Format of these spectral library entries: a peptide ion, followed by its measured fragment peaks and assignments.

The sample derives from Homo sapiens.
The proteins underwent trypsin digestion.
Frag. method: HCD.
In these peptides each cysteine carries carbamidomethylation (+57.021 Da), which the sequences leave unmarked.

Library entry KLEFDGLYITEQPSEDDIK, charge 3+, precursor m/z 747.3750
803.382 | 1.00 "y7"
136.076 | 0.50 "Y immonium"
966.495 | 0.44 "b8"
914.413 | 0.22 "y8-NH3"
544.187 | 0.21 "int(PSEDD)"
1079.580 | 0.21 "b9"
1161.531 | 0.17 "y10"
260.197 | 0.15 "y2"
402.192 | 0.15 "y7++"
231.097 | 0.14 "int(TE)"
129.102 | 0.14 "y1-H2O"
120.081 | 0.13 "F immonium"
147.113 | 0.11 "y1"
101.072 | 0.10 "Q immonium"
1060.483 | 0.10 "y9"
1162.569 | 0.10
706.325 | 0.09 "y6"
102.056 | 0.08 "E immonium"
240.098 | 0.08 "int(EQ-H2O)"
203.103 | 0.08 "int(TE-CO)"
359.156 | 0.07 "int(TEQ)"
650.314 | 0.07
590.819 | 0.07 "b10++"
628.341 | 0.07
913.427 | 0.06 "y8-H2O"
197.129 | 0.06 "int(IT-H2O)"
490.250 | 0.06 "y4"
931.439 | 0.06 "y8"
1180.625 | 0.06 "b10"
258.109 | 0.06 "int(EQ)"
785.361 | 0.05 "y7-H2O"
215.139 | 0.05 "int(IT)"
1309.657 | 0.05 "b11"
175.119 | 0.05
938.495 | 0.05 "a8"
375.224 | 0.05 "y3"
948.486 | 0.05 "b8-H2O"
129.066 | 0.05
249.160 | 0.04 "int(LY-CO)"
360.199 | 0.04
619.297 | 0.04 "y5"
130.087 | 0.04 "y1-NH3"
657.270 | 0.04 "int(PSEDDI)"
185.093 | 0.04 "int(PS)"
201.123 | 0.04
457.218 | 0.04 "y8-H2O++"
526.180 | 0.04
633.325 | 0.04 "b5"
690.347 | 0.04 "b6"
213.087 | 0.04 "int(TE-H2O)"
110.072 | 0.03
341.147 | 0.03 "int(TEQ-H2O)"
775.440 | 0.03
725.316 | 0.03
654.241 | 0.03
217.082 | 0.03
429.164 | 0.03 "int(PSED)"
581.811 | 0.03 "b10-H2O++"
629.288 | 0.03 "y11-NH3++"
1013.459 | 0.03
908.419 | 0.03
1144.508 | 0.03 "y10-NH3"
248.124 | 0.03
371.232 | 0.03 "b3"
242.186 | 0.03 "b2"
898.432 | 0.03
189.087 | 0.03
562.258 | 0.03
1025.443 | 0.03
1042.475 | 0.03 "y9-H2O"
314.136 | 0.03
182.081 | 0.03
655.228 | 0.03
286.140 | 0.03 "int(DGL)"
143.118 | 0.03 "int(GL-CO)"
1051.582 | 0.03 "a9"
932.456 | 0.03
1274.607 | 0.03 "y11"
838.400 | 0.02
217.135 | 0.02
171.113 | 0.02 "int(GL)"
187.144 | 0.02 "int(IT-CO)"
173.129 | 0.02
1055.493 | 0.02
212.103 | 0.02
243.133 | 0.02 "int(LE)"
157.134 | 0.02
715.848 | 0.02
1437.692 | 0.02 "y12"
277.155 | 0.02 "int(LY)"
147.077 | 0.02
827.461 | 0.02
786.398 | 0.02 "b7-NH3"
455.188 | 0.02
498.186 | 0.02
136.064 | 0.02
483.748 | 0.02 "b8++"
302.001 | 0.02
242.150 | 0.02
209.091 | 0.02
Assignment confidence: 99%

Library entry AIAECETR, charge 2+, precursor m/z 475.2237
765.320 | 1.00 "y6"
157.134 | 0.80 "a2"
360.196 | 0.34
273.175 | 0.33
185.129 | 0.30 "b2"
565.240 | 0.25 "y4"
175.119 | 0.25 "y1"
694.282 | 0.21 "y5"
272.171 | 0.20
217.118 | 0.20
241.138 | 0.16
129.103 | 0.15
240.135 | 0.14
201.123 | 0.13
116.071 | 0.13
110.072 | 0.12
199.181 | 0.12
342.185 | 0.12
359.193 | 0.11
225.098 | 0.11
147.113 | 0.11
195.124 | 0.10
231.098 | 0.10
276.167 | 0.10 "y2"
227.175 | 0.09
259.147 | 0.09
258.144 | 0.08
724.354 | 0.08
159.077 | 0.08
457.266 | 0.08
173.092 | 0.07
130.087 | 0.07
260.198 | 0.06
152.071 | 0.06
203.604 | 0.06
201.088 | 0.06
185.165 | 0.06
213.087 | 0.05
341.184 | 0.05
256.168 | 0.05 "b3"
737.354 | 0.05
650.322 | 0.04
136.077 | 0.04
465.719 | 0.04
405.214 | 0.04 "y3"
723.346 | 0.04
289.206 | 0.04
466.228 | 0.04
289.159 | 0.04
131.082 | 0.04
102.056 | 0.04 "E immonium"
315.173 | 0.04
141.103 | 0.04
173.129 | 0.04
288.203 | 0.03
299.177 | 0.03
120.081 | 0.03
390.703 | 0.03
332.200 | 0.03
133.086 | 0.03
422.206 | 0.03
689.360 | 0.03
432.212 | 0.03
158.093 | 0.03 "y1-NH3"
458.203 | 0.03
249.108 | 0.03
304.162 | 0.03
112.088 | 0.03 "R-NH3 immonium"
676.272 | 0.03 "y5-H2O"
623.302 | 0.03
713.355 | 0.03
229.131 | 0.03
216.099 | 0.03
302.003 | 0.03
748.298 | 0.03 "y6-NH3"
133.044 | 0.03 "C(cam) immonium"
115.087 | 0.03
655.260 | 0.02
143.118 | 0.02
769.387 | 0.02
171.113 | 0.02
147.076 | 0.02
781.405 | 0.02
706.343 | 0.02
790.390 | 0.02
215.139 | 0.02
548.217 | 0.02 "y4-NH3"
101.072 | 0.02
183.112 | 0.02
673.358 | 0.02
155.082 | 0.02
290.082 | 0.02
233.096 | 0.02
683.349 | 0.02
265.668 | 0.02
329.182 | 0.02
229.082 | 0.02
209.093 | 0.02
197.104 | 0.02
213.160 | 0.02
Assignment confidence: 99%